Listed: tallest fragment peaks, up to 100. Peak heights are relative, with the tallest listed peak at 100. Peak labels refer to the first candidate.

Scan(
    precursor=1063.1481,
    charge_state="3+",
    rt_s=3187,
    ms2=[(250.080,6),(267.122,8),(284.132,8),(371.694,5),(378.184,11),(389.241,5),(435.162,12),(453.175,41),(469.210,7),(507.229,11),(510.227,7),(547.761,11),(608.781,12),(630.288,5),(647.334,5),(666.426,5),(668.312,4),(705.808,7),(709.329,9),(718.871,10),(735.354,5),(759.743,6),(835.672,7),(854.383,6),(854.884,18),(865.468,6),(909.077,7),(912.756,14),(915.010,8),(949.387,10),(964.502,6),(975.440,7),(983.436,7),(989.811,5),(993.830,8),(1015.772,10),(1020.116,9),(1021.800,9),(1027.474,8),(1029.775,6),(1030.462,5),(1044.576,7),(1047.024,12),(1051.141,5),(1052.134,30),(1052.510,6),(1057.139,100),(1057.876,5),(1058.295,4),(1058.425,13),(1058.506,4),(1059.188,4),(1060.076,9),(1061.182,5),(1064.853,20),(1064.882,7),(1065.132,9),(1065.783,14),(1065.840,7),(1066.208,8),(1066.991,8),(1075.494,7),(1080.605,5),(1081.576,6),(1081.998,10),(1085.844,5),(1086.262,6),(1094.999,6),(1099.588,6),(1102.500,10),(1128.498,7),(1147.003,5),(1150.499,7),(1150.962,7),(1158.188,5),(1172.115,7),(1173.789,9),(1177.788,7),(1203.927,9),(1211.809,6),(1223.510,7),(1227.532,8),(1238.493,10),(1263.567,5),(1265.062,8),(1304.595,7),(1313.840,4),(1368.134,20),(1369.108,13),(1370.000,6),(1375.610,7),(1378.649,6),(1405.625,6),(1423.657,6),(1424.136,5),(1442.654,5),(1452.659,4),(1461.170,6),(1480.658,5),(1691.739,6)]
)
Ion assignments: -
Peptide call: unassigned

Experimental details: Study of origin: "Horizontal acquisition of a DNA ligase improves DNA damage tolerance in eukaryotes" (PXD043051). Organism(s): Adineta vaga. Conditions of this sample: material: whole animal soluble protein extract. Peptides were produced with trypsin as the protease. Recorded on timsTOF Pro.